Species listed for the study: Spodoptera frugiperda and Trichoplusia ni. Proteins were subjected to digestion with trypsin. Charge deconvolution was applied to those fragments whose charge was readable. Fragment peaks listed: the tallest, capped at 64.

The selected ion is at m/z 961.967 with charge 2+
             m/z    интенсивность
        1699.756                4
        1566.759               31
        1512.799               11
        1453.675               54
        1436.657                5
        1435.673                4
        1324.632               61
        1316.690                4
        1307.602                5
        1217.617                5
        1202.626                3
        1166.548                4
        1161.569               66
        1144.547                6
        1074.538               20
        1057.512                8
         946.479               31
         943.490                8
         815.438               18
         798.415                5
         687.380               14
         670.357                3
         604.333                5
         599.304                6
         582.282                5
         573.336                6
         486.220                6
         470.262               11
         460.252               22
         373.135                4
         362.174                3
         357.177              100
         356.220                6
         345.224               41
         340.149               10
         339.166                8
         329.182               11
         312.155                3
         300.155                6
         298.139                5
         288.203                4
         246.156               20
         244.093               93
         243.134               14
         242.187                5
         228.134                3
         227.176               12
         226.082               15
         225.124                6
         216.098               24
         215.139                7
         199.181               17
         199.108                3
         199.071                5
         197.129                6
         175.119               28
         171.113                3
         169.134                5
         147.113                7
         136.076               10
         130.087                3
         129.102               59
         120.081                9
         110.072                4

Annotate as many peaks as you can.
175.119 (y1), 246.156 (y2), 345.224 (y3), 460.252 (y4), 573.336 (y5), 687.380 (y6), 815.438 (y7), 946.479 (y8), 1074.538 (y9), 1161.569 (y10), 1324.632 (y11), 1453.675 (y12), 1566.759 (y13), 244.093 (b2), 357.177 (b3), 470.262 (b4), 599.304 (b5), 670.357 (y6-NH3), 798.415 (y7-NH3), 1057.512 (y9-NH3), 1144.547 (y10-NH3), 1307.602 (y11-NH3), 1435.673 (y12-H2O), 1436.657 (y12-NH3), 226.082 (b2-H2O), 339.166 (b3-H2O), 340.149 (b3-NH3), 582.282 (b5-NH3), 216.098 (a2), 329.182 (a3), 171.113 (internal VA), 199.181 (internal LL-CO), 215.139 (internal EL-CO), 225.124 (internal EL-H2O), 227.176 (internal LL), 228.134 (internal NI), 243.134 (internal EL), 356.220 (internal ELL), 136.076 (imm(Y))

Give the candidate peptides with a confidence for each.
* NELLEYSQMQNIDVAR - 99%

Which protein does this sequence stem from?
Large ribosomal subunit protein uL10m (LOC118273126, A0A9R0D9U4, Spodoptera frugiperda), residues 187 to 202; the same sequence is also encoded elsewhere (other genes: 1).

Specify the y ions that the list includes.
y1, y2, y3, y4, y5, y6, y7, y8, y9, y10, y11, y12 and y13.